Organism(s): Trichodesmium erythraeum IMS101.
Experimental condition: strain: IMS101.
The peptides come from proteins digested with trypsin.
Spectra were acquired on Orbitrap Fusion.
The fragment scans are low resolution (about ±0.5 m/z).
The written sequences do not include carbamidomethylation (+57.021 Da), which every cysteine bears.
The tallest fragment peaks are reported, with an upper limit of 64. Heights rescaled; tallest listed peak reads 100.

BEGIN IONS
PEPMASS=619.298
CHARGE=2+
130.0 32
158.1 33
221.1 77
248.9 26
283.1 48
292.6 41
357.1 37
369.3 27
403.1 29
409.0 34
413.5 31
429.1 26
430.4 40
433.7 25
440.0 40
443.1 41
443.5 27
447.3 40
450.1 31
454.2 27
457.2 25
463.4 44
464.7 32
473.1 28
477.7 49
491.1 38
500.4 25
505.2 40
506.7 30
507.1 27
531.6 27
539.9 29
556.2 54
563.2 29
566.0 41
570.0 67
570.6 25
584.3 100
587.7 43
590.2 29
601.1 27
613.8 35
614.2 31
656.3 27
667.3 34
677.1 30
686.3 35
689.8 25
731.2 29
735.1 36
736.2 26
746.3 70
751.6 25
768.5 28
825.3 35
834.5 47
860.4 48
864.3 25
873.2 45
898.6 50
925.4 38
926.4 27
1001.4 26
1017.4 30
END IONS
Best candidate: TFEEM[Oxidation]PQAIR (confidence 90%)
Calculated mass: 1236.5809 Da
Intensity explained: 13%
Backbone bonds with an ion: 4 of 9
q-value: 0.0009
Observed mass: 1236.581 Da
Peak annotations: 584.3 y5, 221.1 a2, 860.4 y7, 731.2 y6, 507.1 b4, 248.9 b2